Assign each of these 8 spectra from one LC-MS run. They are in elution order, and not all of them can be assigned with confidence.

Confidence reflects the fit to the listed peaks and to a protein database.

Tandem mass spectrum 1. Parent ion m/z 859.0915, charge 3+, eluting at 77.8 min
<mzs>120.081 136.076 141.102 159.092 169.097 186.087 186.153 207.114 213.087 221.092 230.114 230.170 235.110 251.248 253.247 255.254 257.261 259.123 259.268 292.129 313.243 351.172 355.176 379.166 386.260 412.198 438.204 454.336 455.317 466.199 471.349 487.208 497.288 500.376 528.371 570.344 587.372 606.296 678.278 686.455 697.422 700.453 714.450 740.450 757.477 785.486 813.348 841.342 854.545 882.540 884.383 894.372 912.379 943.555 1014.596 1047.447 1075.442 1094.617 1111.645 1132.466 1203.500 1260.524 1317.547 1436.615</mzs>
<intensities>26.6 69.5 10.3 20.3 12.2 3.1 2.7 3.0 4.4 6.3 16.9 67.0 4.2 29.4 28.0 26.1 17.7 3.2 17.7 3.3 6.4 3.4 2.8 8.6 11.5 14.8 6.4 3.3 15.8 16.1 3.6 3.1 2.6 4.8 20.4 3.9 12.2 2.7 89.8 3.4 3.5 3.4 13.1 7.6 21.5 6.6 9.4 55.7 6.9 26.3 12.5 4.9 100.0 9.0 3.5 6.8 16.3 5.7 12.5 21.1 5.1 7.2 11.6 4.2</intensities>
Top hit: [+229.1629]-C[+45.9877]SPDYAYGAGGFPAWGIK[+229.1629]PN (0.90)
Fragment ions: 120.081 [F immonium], 136.076 [Y immonium], 141.102 [int(PA-CO)], 159.092 [W immonium], 169.097 [int(PA)], 186.087 [int(GAG)], 213.087 [y2-NH3], 221.092 [int(YG)], 230.114 [y2], 230.170 [cleaved tag], 292.129 [int(AYG)], 351.172 [a1], 355.176 [int(PAW)], 379.166 [b1], 412.198 [int(PAWG)], 438.204 [a2], 455.317 [int(K[+229.1629]P)], 466.199 [b2], 471.349 [int(IK[+229.1629])], 528.371 [int(GIK[+229.1629])], 570.344 [y3-NH3], 587.372 [y3], 678.278 [b4], 700.453 [y4], 714.450 [int(WGIK[+229.1629])], 740.450 [y5-NH3], 757.477 [y5], 813.348 [a5], 841.342 [b5], 882.540 [int(PAWGIK[+229.1629])], 884.383 [a6], 894.372 [b6-H2O], 912.379 [b6], 943.555 [y6], 1014.596 [y7], 1047.447 [a7], 1075.442 [b7], 1094.617 [y8-NH3], 1111.645 [y8], 1132.466 [b8], 1203.500 [b9], 1260.524 [b10], 1317.547 [b11]

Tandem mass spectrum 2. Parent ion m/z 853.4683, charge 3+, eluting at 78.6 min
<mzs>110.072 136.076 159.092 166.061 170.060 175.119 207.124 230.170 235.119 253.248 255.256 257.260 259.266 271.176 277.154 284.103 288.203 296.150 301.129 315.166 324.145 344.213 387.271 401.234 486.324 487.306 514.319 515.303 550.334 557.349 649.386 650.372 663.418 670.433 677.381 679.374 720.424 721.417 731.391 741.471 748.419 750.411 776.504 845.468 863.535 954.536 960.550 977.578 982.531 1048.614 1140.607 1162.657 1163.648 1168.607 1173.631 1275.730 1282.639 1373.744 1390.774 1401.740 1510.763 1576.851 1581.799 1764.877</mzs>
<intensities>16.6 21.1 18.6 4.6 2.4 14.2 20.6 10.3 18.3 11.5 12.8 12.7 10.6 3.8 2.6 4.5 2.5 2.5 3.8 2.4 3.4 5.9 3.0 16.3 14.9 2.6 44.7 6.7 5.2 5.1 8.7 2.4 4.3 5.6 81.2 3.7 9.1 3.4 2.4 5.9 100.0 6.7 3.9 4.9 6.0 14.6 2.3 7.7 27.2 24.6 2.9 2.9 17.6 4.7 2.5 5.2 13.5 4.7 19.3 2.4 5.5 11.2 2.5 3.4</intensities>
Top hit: (+229.16)-NGIYAPHWNIN(+0.98)ANSLLYVIR (0.80); (+229.16)-NGIYAPHWN(+0.98)INANSLLYVIR (0.20)
Fragment ions for the leading candidate: 110.072 [H immonium], 136.076 [Y immonium], 159.092 [W immonium], 175.119 [y1], 207.124 [int(PH-CO)], 230.170 [cleaved tag], 235.119 [int(PH)], 271.176 [y2-NH3], 277.154 [int(IY)], 288.203 [y2], 296.150 [int(HW-CO)], 301.129 [int(WN)], 315.166 [int(NSL)], 324.145 [int(HW)], 344.213 [b1], 387.271 [y3], 401.234 [b2], 486.324 [a3], 514.319 [b3], 550.334 [y4], 649.386 [a4], 663.418 [y5], 677.381 [b4], 720.424 [a5], 731.391 [b5-NH3], 748.419 [b5], 776.504 [y6], 845.468 [b6], 863.535 [y7], 954.536 [a7], 960.550 [y8-NH3], 977.578 [y8], 982.531 [b7], 1048.614 [y9], 1140.607 [a8], 1163.648 [y10], 1168.607 [b8], 1373.744 [y12-NH3], 1390.774 [y12], 1510.763 [b11], 1576.851 [y13], 1581.799 [b12], 1764.877 [b14-H2O]

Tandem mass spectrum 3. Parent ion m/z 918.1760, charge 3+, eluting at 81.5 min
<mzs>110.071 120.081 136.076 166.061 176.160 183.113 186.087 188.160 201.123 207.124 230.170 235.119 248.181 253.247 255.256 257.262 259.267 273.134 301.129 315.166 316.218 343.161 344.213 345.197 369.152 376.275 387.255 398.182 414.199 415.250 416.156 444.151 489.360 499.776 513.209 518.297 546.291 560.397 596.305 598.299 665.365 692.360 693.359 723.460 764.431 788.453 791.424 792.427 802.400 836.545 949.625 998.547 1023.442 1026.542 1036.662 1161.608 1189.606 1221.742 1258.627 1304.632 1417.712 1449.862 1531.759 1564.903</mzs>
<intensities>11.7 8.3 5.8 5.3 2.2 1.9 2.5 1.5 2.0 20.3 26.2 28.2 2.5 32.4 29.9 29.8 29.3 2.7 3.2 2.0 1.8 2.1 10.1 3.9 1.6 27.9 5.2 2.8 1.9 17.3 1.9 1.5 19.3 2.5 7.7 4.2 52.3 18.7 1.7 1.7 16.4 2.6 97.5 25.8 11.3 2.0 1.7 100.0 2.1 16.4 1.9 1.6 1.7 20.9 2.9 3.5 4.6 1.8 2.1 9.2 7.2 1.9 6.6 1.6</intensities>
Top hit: (+229.16)-NAMFVPHYN(+0.98)LNANSIIYALK(+229.16) (0.98)
Fragment ions: 110.071 [H immonium], 120.081 [F immonium], 136.076 [Y immonium], 183.113 [int(SI-H2O)], 186.087 [int(NA)], 201.123 [int(SI)], 207.124 [int(PH-CO)], 230.170 [cleaved tag], 235.119 [int(PH)], 273.134 [int(HY-CO)], 301.129 [int(HY)], 315.166 [int(NSI)], 316.218 [a1], 343.161 [int(N(+0.98)LN)], 344.213 [b1], 376.275 [y1], 387.255 [a2], 398.182 [int(PHY)], 414.199 [int(N(+0.98)LNA)], 415.250 [b2], 416.156 [int(HYN(+0.98))], 489.360 [y2], 513.209 [int(PHYN(+0.98))], 518.297 [a3], 546.291 [b3], 560.397 [y3], 665.365 [a4], 693.359 [b4], 723.460 [y4], 764.431 [a5], 792.427 [b5], 836.545 [y5], 949.625 [y6], 998.547 [a7], 1026.542 [b7], 1036.662 [y7], 1161.608 [a8], 1189.606 [b8], 1221.742 [y9], 1304.632 [b9], 1417.712 [b10], 1531.759 [b11]

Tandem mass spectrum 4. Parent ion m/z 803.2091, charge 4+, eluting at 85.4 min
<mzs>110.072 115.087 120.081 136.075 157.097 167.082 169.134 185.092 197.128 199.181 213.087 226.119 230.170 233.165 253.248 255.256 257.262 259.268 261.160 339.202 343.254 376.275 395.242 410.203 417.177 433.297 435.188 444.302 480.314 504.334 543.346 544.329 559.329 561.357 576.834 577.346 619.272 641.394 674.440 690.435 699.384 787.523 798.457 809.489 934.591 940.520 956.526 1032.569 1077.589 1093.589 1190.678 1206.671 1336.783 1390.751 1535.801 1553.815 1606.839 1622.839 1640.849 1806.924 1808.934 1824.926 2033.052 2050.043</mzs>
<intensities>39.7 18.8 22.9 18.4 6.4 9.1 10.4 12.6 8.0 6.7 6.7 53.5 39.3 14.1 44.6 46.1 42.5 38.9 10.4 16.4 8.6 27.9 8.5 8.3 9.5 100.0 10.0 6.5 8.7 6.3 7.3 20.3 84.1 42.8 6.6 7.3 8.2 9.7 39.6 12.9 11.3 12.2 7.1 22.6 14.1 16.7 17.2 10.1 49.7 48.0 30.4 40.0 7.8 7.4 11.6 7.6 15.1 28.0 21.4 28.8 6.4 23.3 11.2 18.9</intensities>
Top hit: (+229.16)-TIDP(+15.99)NGLHLPSYSPSPQLIFIIQGK(+229.16) (0.40); (+229.16)-TIDPNGLH(+15.99)LPSYSPSPQLIFIIQGK(+229.16) (0.15); (+229.16)-TIDPNGLHLP(+15.99)SYSPSPQLIFIIQGK(+229.16) (0.15)
Fragment ions for the leading candidate: 110.072 [H immonium], 120.081 [F immonium], 136.075 [Y immonium], 157.097 [int(PS-CO)], 167.082 [int(PS-H2O)], 185.092 [int(PS)], 226.119 [int(PQ)], 230.170 [cleaved tag], 233.165 [int(IF-CO)], 261.160 [int(IF)], 339.202 [int(PQL)], 376.275 [y1], 410.203 [int(PSPQ)], 433.297 [y2], 435.188 [int(PSYS)], 444.302 [b2], 543.346 [y3-H2O], 544.329 [y3-NH3], 559.329 [b3], 561.357 [y3], 619.272 [int(PSYSPS)], 674.440 [y4], 787.523 [y5], 934.591 [y6], 956.526 [b7], 1093.589 [b8], 1206.671 [b9], 1390.751 [b11], 1535.801 [b12-H2O], 1553.815 [b12], 1622.839 [b13-H2O], 1640.849 [b13], 1806.924 [b15-H2O], 1824.926 [b15], 2050.043 [b17]

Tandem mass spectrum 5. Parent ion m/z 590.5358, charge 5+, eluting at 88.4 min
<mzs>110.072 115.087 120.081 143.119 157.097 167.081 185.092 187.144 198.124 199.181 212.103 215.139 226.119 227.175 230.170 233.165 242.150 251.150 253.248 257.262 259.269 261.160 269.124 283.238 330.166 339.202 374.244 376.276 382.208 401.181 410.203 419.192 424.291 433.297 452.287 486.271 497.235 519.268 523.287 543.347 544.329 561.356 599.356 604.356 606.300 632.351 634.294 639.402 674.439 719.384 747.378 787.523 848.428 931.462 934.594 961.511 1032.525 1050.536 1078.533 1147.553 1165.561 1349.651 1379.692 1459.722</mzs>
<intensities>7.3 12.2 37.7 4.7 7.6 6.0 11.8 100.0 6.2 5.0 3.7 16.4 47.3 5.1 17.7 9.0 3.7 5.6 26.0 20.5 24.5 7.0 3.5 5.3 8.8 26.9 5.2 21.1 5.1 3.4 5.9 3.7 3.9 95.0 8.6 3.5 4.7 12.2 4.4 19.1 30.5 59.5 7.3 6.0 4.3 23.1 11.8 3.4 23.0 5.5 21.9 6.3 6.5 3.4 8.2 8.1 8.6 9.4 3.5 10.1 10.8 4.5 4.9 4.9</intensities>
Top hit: TIDPNGLHLPSFSPSPQLIFIIQGK(+229.16) (0.90)
Fragment ions: 110.072 [H immonium], 120.081 [F immonium], 157.097 [int(PS-CO)], 167.081 [int(PS-H2O)], 185.092 [int(PS)], 187.144 [a2], 198.124 [int(PQ-CO)], 199.181 [int(LI-CO)], 212.103 [int(PN)], 215.139 [b2], 226.119 [int(PQ)], 227.175 [int(LI)], 230.170 [cleaved tag], 233.165 [int(IF-CO)], 242.150 [int(QL)], 251.150 [int(LH)], 261.160 [int(IF)], 269.124 [int(PNG)], 330.166 [b3], 339.202 [int(PQL)], 374.244 [int(LIF)], 376.276 [y1], 382.208 [int(PNGL)], 410.203 [int(PSPQ)], 419.192 [int(PSFS)], 433.297 [y2], 452.287 [int(PQLI)], 519.268 [int(PNGLH)], 523.287 [int(PSPQL)], 543.347 [y3-H2O], 544.329 [y3-NH3], 561.356 [y3], 599.356 [int(PQLIF)], 632.351 [int(PNGLHL)], 674.439 [y4], 787.523 [y5], 848.428 [b8], 934.594 [y6], 961.511 [b9], 1379.692 [b13], 1459.722 [b14-NH3]

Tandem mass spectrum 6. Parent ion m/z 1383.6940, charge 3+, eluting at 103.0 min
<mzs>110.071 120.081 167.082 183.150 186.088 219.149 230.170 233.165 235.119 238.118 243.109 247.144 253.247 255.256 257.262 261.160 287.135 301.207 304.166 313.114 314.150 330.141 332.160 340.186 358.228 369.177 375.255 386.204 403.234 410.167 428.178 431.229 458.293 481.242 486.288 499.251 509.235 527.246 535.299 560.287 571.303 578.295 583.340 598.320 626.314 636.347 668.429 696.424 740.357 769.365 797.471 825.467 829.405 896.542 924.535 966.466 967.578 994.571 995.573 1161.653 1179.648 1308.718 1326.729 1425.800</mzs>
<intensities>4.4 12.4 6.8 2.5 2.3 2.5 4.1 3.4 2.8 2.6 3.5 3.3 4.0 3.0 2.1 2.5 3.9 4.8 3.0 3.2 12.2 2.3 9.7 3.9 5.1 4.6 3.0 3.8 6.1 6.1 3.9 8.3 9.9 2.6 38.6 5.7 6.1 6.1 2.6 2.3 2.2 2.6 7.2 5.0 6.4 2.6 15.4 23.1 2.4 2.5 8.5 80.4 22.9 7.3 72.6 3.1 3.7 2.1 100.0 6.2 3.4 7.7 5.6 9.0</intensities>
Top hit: [+229.1629]-AGQPIEVAPSFVFLASNQC[+45.9877]SSYITGQVLHPN[+0.9840]GGTVVNA (0.75)
Fragment ions: 110.071 [H immonium], 120.081 [F immonium], 186.088 [y2-H2O], 219.149 [int(FV-CO)], 230.170 [cleaved tag], 233.165 [int(FL-CO)], 235.119 [int(HP)], 243.109 [int(NQ)], 247.144 [int(FV)], 261.160 [int(FL)], 287.135 [int(TGQ)], 301.207 [b1], 314.150 [int(PSF-H2O)], 330.141 [int(SNQ)], 332.160 [int(PSF)], 340.186 [int(PIE)], 358.228 [b2], 386.204 [int(LASN)], 428.178 [int(PN[+0.9840]GGT)], 431.229 [int(PSFV)], 458.293 [a3], 481.242 [int(SFVF)], 486.288 [b3], 527.246 [int(PN[+0.9840]GGTV)], 578.295 [int(PSFVF)], 583.340 [b4], 668.429 [a5], 696.424 [b5], 797.471 [a6], 825.467 [b6], 829.405 [y9], 896.542 [a7], 924.535 [b7], 966.466 [y10], 967.578 [a8], 995.573 [b8], 1161.653 [b10-H2O], 1179.648 [b10], 1308.718 [b11-H2O], 1326.729 [b11], 1425.800 [b12]

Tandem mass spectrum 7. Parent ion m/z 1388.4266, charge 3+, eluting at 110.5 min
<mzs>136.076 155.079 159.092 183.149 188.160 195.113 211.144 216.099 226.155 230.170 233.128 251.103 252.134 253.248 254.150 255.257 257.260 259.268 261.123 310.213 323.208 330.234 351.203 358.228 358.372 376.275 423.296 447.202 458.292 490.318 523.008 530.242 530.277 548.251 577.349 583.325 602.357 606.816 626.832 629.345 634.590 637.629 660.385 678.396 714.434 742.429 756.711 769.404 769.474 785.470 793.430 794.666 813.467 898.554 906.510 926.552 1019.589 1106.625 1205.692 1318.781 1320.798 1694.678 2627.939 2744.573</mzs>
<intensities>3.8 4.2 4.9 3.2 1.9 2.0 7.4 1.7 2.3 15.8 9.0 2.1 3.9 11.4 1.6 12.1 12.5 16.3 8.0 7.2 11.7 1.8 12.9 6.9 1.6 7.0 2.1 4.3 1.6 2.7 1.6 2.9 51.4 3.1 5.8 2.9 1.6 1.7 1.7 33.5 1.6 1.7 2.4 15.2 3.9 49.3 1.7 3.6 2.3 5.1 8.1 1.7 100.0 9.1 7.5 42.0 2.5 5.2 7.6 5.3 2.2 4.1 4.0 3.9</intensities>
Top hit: (+229.16)-QGDVIAIPPGVPYWTYNYGNTPLVIVSLLDTSNK(+229.16) (0.40)
Fragment ions: 136.076 [Y immonium], 159.092 [W immonium], 183.149 [int(IP-CO)], 195.113 [int(PP)], 211.144 [int(IP)], 216.099 [int(NT)], 230.170 [cleaved tag], 233.128 [int(PY-CO)], 252.134 [int(PPG)], 254.150 [int(PGV)], 261.123 [int(PY)], 310.213 [int(PLV)], 330.234 [a1], 351.203 [int(PPGV)], 358.228 [b1], 376.275 [y1], 423.296 [int(PLVI)], 447.202 [int(PYW)], 490.318 [y2], 530.277 [b3], 548.251 [int(PYWT)], 577.349 [y3], 629.345 [b4], 660.385 [y4-H2O], 678.396 [y4], 714.434 [a5], 742.429 [b5], 785.470 [a6], 793.430 [y5], 813.467 [b6], 898.554 [a7], 906.510 [y6], 926.552 [b7], 1019.589 [y7], 1106.625 [y8], 1205.692 [y9], 1318.781 [y10]

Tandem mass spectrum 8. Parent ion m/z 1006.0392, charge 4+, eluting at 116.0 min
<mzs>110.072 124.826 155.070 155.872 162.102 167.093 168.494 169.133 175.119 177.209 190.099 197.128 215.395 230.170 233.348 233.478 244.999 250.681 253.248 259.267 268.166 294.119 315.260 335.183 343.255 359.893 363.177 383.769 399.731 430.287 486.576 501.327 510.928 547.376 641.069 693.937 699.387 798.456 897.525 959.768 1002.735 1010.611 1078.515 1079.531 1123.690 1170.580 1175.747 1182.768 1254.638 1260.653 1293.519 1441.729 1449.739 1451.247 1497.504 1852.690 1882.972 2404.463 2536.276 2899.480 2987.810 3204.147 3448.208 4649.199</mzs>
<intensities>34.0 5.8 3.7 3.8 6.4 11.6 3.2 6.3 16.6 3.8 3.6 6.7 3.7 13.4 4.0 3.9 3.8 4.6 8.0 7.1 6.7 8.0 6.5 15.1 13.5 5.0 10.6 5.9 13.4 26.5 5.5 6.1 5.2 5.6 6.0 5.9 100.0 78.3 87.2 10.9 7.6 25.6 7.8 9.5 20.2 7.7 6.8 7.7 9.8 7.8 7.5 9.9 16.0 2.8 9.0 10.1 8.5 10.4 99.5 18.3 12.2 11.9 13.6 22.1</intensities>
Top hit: (+229.16)-LSPGDVVIIPAGHPVAITASSNLNLLGFGINAENNER plus a sodium ion in place of a proton (+21.982 Da), site not determined (0.40)
Fragment ions: 110.072 [H immonium], 169.133 [int(PV-CO)], 175.119 [y1], 197.128 [int(PV)], 230.170 [cleaved tag], 268.166 [int(PVA)], 315.260 [a1], 343.255 [b1], 363.177 [int(PAGH)], 430.287 [b2], 699.387 [b5], 798.456 [b6], 897.525 [b7], 1010.611 [b8], 1078.515 [y20^2], 1123.690 [b9], 1170.580 [y22^2], 1449.739 [y28^2], 2536.276 [y24]

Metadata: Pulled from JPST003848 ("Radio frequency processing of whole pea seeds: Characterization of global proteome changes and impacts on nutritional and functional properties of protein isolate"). Biological source: Lathyrus oleraceus subsp. oleraceus. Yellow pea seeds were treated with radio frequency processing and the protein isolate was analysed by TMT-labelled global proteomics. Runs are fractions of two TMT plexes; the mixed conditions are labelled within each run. The proteins underwent trypsin digestion. The spectra were recorded on Q Exactive.